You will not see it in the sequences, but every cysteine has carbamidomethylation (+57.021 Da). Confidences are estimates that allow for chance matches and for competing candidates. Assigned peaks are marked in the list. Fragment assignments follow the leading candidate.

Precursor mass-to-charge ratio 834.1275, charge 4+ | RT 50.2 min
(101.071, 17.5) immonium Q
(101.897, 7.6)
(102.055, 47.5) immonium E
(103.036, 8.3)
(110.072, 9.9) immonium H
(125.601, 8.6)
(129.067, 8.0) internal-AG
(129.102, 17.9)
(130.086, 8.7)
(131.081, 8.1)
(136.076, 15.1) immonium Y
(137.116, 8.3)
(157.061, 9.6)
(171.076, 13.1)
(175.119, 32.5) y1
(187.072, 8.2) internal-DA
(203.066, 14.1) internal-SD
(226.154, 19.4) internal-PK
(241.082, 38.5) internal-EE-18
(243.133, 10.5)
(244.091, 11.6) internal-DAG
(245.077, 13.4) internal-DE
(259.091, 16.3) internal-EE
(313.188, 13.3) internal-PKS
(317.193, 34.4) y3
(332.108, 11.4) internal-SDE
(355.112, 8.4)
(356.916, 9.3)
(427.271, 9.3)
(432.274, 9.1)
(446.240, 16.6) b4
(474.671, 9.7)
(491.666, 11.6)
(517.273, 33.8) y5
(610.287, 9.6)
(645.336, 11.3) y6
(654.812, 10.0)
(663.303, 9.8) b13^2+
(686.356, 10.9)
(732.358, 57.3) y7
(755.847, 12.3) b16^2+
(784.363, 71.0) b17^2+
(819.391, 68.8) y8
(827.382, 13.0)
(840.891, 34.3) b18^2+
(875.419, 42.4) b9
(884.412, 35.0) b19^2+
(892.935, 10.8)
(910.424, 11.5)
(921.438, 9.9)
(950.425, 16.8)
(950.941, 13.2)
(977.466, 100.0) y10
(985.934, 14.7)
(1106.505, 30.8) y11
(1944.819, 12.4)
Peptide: YGPKSEAAAPHTDAGGGLSSDEEEGTSSQAEAAR (probable)
PTMs: none | Calculated mass: 3332.4665 Da | Share of listed intensity explained: 74% | Bond coverage: 15 of 33 | Protein match: DNA repair protein complementing XP-C cells (XPC, Q01831) | Location: 865-898 | Protein's organism: Homo sapiens | Stretches of unproven order: Y1-K4, S5-A9, P10-D13, A14-G16, S20-E23, G25-T26, A30-E31

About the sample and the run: Source organism: Homo sapiens. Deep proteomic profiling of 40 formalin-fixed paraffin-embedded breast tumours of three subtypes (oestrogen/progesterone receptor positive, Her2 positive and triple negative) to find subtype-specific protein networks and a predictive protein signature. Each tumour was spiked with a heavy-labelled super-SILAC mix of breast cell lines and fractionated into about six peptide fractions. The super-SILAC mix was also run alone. Conditions of this sample: material: breast tumour tissue (FFPE) spiked with super-SILAC mix. Proteins were proteolysed with trypsin. Precursors were fragmented using HCD.